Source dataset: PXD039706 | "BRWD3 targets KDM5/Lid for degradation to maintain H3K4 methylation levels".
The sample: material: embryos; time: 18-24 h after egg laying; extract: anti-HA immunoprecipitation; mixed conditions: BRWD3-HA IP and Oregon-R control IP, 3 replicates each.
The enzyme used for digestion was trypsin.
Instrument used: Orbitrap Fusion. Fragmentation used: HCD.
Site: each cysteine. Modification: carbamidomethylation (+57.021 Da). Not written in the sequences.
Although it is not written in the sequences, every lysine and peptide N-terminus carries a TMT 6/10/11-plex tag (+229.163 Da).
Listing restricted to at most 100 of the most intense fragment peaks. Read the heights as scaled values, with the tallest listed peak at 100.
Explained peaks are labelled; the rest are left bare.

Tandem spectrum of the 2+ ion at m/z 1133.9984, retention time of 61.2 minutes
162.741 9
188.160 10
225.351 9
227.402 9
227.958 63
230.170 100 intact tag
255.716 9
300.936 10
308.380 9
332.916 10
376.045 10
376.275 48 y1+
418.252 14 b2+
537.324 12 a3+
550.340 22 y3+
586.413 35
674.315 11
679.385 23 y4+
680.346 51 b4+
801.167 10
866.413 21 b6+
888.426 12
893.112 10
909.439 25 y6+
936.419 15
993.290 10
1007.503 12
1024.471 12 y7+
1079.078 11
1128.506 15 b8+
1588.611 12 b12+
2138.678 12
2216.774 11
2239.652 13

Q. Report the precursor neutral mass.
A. From (m/z − 1.00728) × 2 we get 2265.982 Da.

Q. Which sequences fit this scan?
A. TSFDADFDDDDDESSK (secure, 99%)

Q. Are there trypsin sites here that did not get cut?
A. Zero.

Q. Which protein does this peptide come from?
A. Uncharacterized protein, isoform E (CG18512, Q8IRM1), residues 120 to 135.

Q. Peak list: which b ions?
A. b2, b4, b6, b8 and b12.